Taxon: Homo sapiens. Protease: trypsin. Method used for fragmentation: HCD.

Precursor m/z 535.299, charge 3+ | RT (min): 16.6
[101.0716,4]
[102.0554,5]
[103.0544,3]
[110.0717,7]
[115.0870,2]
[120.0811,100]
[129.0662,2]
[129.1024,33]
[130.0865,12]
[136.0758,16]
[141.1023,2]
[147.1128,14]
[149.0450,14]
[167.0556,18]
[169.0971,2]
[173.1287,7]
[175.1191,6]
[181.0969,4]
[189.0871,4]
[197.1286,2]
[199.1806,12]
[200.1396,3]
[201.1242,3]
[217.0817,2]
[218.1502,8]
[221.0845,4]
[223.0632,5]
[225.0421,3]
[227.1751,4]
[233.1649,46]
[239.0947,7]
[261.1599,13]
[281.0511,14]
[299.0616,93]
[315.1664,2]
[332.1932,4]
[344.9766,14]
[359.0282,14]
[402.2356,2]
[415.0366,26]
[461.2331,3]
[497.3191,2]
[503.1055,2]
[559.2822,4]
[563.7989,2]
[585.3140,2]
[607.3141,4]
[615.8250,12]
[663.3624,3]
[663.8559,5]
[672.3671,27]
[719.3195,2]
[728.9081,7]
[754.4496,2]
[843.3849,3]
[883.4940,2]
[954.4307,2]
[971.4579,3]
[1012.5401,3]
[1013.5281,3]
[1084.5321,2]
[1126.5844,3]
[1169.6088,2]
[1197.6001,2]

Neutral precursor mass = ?
Neutral mass = 3 × (m/z − 1.00728) = 1602.875 Da.

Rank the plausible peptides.
1. FLLINRKEEENAK [almost certain]

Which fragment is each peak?
102.0554	Imm-E
120.0811	Imm-F
129.1024	y1-H2O
130.0865	y1-NH3
147.1128	y1
199.1806	int. LL-CO
200.1396	y2-H2O
201.1242	y2-NH3
218.1502	y2
227.1751	int. LL
233.1649	a2
261.1599	b2
315.1664	y3-NH3
332.1932	y3
461.2331	y4
497.3191	int. LINR
559.2822	y9++
607.3141	y10-NH3++
615.8250	y10++
663.3624	y11-H2O++
663.8559	y11-NH3++
672.3671	y11++
719.3195	y6
728.9081	y12++

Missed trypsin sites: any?
2 left uncut: after R6 and K7.

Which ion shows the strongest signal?
The m/z 120.0811 peak is Imm-F, meaning the immonium ion of phenylalanine.

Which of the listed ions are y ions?
y1, y2, y3, y4, y6, y9, y10, y11 and y12.